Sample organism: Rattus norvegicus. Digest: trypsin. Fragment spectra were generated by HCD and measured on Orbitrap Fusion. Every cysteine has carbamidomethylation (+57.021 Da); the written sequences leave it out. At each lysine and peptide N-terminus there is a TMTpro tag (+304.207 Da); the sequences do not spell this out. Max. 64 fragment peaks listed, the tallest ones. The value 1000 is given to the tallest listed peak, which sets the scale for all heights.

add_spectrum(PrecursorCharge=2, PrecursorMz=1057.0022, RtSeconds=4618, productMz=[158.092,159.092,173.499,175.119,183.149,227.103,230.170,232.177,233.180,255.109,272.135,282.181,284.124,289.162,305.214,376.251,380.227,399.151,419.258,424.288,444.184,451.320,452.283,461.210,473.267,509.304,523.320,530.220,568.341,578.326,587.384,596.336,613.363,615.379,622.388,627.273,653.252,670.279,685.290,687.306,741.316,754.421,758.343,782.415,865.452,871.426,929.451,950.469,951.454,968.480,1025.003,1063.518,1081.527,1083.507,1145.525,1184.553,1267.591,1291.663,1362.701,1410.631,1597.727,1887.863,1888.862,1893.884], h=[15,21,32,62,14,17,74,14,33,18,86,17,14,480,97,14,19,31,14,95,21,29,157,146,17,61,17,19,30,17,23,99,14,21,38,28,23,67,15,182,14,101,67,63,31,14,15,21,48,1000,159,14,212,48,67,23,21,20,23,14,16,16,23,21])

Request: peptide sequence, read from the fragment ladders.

The 2+ precursor ion, m/z 1057.0022, has neutral mass 2111.990 Da.

y ions read from the C-terminal end; the starting point is water plus a proton (19.018):
y1 175.119: +156.101 = R
y2 289.162: +114.043 = N
y4 461.210: +172.048 = a gap that could be D + G
y6 687.306: +226.096 = a gap that could be E + P
y7 758.343: +71.037 = A
y8 871.426: +113.083 = L/I
y9 968.480: +97.054 = P
y10 1083.507: +115.027 = D
y11 1184.553: +101.046 = T
Gap from the last y ion to MH+: 928.44 = an unassigned stretch

Reading the b ions from the N-terminus, with a proton (1.007) as the start:
b1 452.283: +451.276 = F with the terminal +304.21
b2 509.304: +57.021 = G
b3 596.336: +87.032 = S
b4 782.415: +186.079 = W
b5 929.451: +147.036 = M(+15.99)
b7 1145.525: +216.074 = a gap that could be D + T, or E + S

That gives FGSWM(ox)TDPLA(226.096 Da)(172.048 Da)NR; these steps do not settle the rest. Mass does not tell L from I, so L stands for either.

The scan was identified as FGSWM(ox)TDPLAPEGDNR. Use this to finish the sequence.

- PE: calculated 226.095, observed 226.096
- GD: calculated 172.048, observed 172.048
Total: 2111.991 Da calculated, 2111.990 Da from the precursor.

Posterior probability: 0.99
Interpreted peaks:
| m/z | ion |
|---|---|
| 158.09 | y1-17 |
| 159.09 | Imm-W |
| 175.12 | y1 |
| 227.10 | int PE |
| 272.14 | y2-17 |
| 282.18 | int PLA |
| 284.12 | int PEG |
| 289.16 | y2 |
| 305.21 | cleaved tag |
| 399.15 | int PEGD |
| 424.29 | a1 |
| 444.18 | y4-17 |
| 452.28 | b1 |
| 461.21 | y4 |
| 509.30 | b2 |
| 568.34 | a3 |
| 578.33 | b3-18 |
| 596.34 | b3 |
| 670.28 | y6-17 |
| 687.31 | y6 |
| 741.32 | y7-17 |
| 754.42 | a4 |
| 758.34 | y7 |
| 782.42 | b4 |
| 865.45 | b5-64 |
| 871.43 | y8 |
| 929.45 | b5 |
| 950.47 | y9-18 |
| 951.45 | y9-17 |
| 968.48 | y9 |
| 1025.00 | p-64^2+ |
| 1081.53 | b7-64 |
| 1083.51 | y10 |
| 1145.53 | b7 |
| 1184.55 | y11 |
| 1267.59 | y12-64 |
| 1291.66 | b9-64 |
| 1362.70 | b10-64 |
| 1597.73 | y15-64 |